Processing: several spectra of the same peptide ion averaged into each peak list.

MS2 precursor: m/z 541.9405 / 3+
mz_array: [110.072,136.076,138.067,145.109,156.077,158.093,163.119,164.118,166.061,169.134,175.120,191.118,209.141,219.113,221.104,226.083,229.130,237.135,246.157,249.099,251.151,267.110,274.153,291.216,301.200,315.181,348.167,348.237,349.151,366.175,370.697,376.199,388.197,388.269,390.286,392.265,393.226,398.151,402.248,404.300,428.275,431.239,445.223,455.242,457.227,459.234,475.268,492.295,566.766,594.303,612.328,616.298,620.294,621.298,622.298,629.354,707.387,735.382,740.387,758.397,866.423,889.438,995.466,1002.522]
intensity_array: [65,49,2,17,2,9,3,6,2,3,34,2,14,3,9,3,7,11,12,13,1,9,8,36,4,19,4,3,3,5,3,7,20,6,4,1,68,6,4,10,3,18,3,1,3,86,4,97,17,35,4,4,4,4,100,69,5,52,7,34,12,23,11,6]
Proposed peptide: (itraq4)-ENAYLMEHVFAR
ID confidence: 0.99
PTMs: an iTRAQ 4-plex tag on the N-terminus
Formula: C70[13C]3H110N19[15N]O20S
Stretches of unproven order: none
Assigned peaks:
110.072 → immonium H
136.076 → immonium Y
145.109 → whole tag
158.093 → y1-NH3
175.120 → y1
191.118 → int FA-CO
209.141 → int HV-CO
219.113 → int FA
229.130 → y2-NH3
237.135 → int HV
246.157 → y2
249.099 → int EH-H2O
267.110 → int EH
274.153 → b1
315.181 → y5^2
348.167 → int EHV-H2O
349.151 → int NAY
366.175 → int EHV
370.697 → y6-H2O^2
376.199 → y3-NH3
388.197 → b2
393.226 → y3
398.151 → int MEH
431.239 → a3
445.223 → y7^2
455.242 → int HVFA
459.234 → b3
475.268 → y4-NH3
492.295 → y4
566.766 → b8^2
594.303 → a4
612.328 → y5-NH3
616.298 → b9^2
622.298 → b4
629.354 → y5
707.387 → a5
735.382 → b5
740.387 → y6-H2O
758.397 → y6
866.423 → b6
889.438 → y7
995.466 → b7
1002.522 → y8

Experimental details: Source organism: Plasmodium falciparum. Spectra were acquired by HCD fragmentation.